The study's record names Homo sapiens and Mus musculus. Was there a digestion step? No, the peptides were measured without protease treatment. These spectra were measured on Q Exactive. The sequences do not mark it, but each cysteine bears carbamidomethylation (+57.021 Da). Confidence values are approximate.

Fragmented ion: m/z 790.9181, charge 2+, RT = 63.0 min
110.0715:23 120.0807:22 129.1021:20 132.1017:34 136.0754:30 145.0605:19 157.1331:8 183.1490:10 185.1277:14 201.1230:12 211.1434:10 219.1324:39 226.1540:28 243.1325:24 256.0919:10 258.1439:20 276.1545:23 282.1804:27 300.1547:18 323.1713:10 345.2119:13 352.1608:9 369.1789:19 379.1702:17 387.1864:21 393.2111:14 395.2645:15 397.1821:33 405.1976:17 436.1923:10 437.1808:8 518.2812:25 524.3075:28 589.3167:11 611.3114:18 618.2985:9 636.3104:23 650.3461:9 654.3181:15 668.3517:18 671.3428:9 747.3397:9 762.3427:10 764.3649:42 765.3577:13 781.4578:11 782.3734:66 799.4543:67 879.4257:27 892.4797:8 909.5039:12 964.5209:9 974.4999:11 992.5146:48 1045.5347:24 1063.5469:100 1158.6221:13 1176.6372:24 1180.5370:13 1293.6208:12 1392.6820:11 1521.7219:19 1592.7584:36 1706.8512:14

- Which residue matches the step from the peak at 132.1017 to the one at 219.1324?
  The residue matching the gap of 87.0307 is serine (S), residue mass 87.0320.

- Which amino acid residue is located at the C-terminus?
  Leucine or isoleucine, symbol L/I.

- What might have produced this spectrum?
  1. GGGPGAGSLQPLALEGSL (99%)

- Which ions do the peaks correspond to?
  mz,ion
132.1017,y1
145.0605,int(GS)
157.1331,int(LA-CO)
183.1490,int(PL-CO)
185.1277,int(LA)
201.1230,y2-H2O
211.1434,int(PL)
219.1324,y2
243.1325,int(LE)
258.1439,y3-H2O
276.1545,y3
282.1804,int(PLA)
300.1547,int(LEG)
379.1702,b6-H2O
387.1864,y4-H2O
395.2645,int(PLAL)
397.1821,b6
405.1976,y4
436.1923,b7-H2O
518.2812,y5
524.3075,int(PLALE)
589.3167,y6
636.3104,b9-H2O
654.3181,b9
764.3649,b10-H2O
765.3577,b10-NH3
782.3734,b10
799.4543,y8
879.4257,b11
909.5039,y9-H2O
964.5209,a12
974.4999,b12-H2O
992.5146,b12
1045.5347,b13-H2O
1063.5469,b13
1158.6221,b14-H2O
1176.6372,b14

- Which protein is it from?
  Insulin (INS, P01308, Homo sapiens), residues 69 to 86.

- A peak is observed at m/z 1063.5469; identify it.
  That peak, m/z 1063.5469, is b13: the first 13 residues (GGGPGAGSLQPLA), charge 1+.

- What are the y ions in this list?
  y1, y2, y3, y4, y5, y6 and y8.

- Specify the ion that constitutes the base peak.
  That peak, m/z 1063.5469, is b13: the first 13 residues (GGGPGAGSLQPLA), charge 1+.